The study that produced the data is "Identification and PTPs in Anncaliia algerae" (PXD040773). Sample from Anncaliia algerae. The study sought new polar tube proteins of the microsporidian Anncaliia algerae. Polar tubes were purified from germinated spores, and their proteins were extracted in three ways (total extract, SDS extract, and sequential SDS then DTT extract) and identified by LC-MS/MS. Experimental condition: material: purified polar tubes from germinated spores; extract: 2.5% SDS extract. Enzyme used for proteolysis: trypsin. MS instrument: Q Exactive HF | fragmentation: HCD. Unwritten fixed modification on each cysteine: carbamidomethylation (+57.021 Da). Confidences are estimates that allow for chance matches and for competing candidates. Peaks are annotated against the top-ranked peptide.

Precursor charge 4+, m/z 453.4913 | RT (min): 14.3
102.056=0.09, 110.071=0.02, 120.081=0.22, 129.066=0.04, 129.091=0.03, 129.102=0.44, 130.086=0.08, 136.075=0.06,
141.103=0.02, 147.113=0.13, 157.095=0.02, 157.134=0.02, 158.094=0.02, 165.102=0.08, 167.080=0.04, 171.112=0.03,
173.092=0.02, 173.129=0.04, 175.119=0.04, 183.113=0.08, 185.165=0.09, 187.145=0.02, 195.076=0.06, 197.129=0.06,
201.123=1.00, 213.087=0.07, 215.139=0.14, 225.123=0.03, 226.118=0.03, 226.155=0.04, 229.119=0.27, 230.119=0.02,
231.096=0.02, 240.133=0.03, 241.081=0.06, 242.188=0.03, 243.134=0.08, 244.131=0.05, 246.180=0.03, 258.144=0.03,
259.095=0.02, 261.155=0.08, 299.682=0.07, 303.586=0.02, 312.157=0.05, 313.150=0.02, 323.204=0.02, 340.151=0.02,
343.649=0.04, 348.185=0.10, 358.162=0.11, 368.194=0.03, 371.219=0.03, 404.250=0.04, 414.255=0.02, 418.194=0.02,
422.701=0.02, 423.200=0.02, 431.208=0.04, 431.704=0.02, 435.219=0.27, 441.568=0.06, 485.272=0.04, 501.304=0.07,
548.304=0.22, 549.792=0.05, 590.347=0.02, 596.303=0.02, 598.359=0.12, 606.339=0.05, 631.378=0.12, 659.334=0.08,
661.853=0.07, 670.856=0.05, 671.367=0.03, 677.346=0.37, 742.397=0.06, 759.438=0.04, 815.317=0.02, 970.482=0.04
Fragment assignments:
* 147.113 = y1 +K
* 404.250 = y3 +KE
* 501.304 = y4 +P
* 598.359 = y5 +P
* 299.682 = y5^2
* 243.134 = y6^3 +E
* 970.482 = y8 +EN
* 549.792 = y9^2 +K
* 606.339 = y10^2 +I
* 670.856 = y11^2 +E
* 485.272 = y12^3 +I
* 259.095 = b2 +EE
* 358.162 = b3 +V
* 129.102 = y1-H2O
* 130.086 = y1-NH3
* 258.144 = y2-H2O
* 661.853 = y11-H2O^2
* 241.081 = b2-H2O
* 340.151 = b3-H2O
* 102.056 = a1
* 231.096 = a2
Leading candidate: EEVIEIKENEPPKEK
Certainty: 0.99
Mods: none
Monoisotopic mass: 1809.9360 Da
Mass error: +0.0 ppm
Matched intensity: 27%
Backbone bonds with an ion: 11 of 14
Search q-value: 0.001
Protein: Uncharacterized protein (H312_01670, A0A059F1B0)
Protein positions: 202-216
Organism: Anncaliia algerae
Order not fixed by the main ion series: E8-N9, K13-E14